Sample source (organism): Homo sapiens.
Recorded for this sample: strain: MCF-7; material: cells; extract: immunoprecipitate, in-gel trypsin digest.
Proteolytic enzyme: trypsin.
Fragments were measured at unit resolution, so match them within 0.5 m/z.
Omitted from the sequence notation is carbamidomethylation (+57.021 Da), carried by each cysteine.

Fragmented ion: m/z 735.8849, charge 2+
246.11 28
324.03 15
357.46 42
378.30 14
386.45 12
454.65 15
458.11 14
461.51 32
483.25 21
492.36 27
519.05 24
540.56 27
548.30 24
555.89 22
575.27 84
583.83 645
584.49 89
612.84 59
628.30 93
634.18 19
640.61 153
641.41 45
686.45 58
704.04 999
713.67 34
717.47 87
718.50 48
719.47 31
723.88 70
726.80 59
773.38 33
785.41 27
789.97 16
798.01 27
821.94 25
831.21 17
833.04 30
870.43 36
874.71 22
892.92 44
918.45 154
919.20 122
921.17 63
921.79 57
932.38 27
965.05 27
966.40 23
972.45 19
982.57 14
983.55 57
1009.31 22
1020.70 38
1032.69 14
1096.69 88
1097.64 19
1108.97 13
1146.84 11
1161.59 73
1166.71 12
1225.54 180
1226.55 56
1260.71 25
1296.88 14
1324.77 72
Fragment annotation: 583.83 y10++ | 1225.54 b10+ | 1096.69 b9+ | 575.27 y10-H2O++ | 1324.77 b11+ | 686.45 b5+ | 983.55 b8+ | 1226.55 b10+ 13C | 870.43 b7+ | 773.38 b6+ | 246.11 y2+ | 966.40 b8-NH3+ | 1097.64 b9+ 13C
Best match: [Acetyl]-M[Oxidation]DPQRSPLLEVK
Conf.: 99%
Calculated mass: 1469.7548 Da
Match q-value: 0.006
Taxon: Homo sapiens
Measured neutral mass: 1469.755 Da
Stretches of unproven order: M1-D2, P3-R5